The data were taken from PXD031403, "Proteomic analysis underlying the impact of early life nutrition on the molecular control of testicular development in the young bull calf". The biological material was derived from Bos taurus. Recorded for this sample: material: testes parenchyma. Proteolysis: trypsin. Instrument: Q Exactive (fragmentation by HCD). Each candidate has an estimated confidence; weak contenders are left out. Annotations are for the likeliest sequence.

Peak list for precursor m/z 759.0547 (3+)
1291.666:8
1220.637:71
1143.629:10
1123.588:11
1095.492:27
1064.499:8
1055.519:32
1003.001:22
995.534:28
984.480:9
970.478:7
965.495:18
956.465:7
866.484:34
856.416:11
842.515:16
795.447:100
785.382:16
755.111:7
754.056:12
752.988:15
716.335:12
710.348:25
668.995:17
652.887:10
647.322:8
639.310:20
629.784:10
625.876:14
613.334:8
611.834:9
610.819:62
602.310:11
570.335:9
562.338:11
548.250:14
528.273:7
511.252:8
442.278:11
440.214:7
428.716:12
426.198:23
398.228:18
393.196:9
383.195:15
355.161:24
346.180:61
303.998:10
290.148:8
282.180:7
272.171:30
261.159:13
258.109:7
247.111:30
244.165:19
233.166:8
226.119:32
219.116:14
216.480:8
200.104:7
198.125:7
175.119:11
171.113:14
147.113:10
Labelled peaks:
175.119  y1
272.171  y2
442.278  y4
570.335  y5
795.447  y7
398.228  y7++
866.484  y8
995.534  y9
1123.588  y10
1220.637  y11
610.819  y11++
1291.666  y12
965.495  y19++
247.111  b2
346.180  b3
613.334  b6
785.382  b8
856.416  b9
984.480  b10
1055.519  b11
602.310  y11-NH3++
282.180  b3-CH4SO
710.348  b7-H2O
219.116  a2
171.113  internal-GL
198.125  internal-PQ-CO
200.104  internal-AQ
226.119  internal-PQ
258.109  internal-QE
355.161  internal-PQE
383.195  internal-PGLD
426.198  internal-APQE
440.214  internal-PGLDG
511.252  internal-PGLDGA
Best candidate: M(ox)VVPGLDGAQAPQEAPQQGLPR, 99%
Mods: oxidation on M1; Chemical formula: C97H159N29O32S; Explained intensity: 68%; Protein's organism: Bos taurus; Measured neutral mass: 2274.142 Da; Order not shown by the fragments: M1-V2, P4-L6, D7-G8, P16-Q17, G19-L20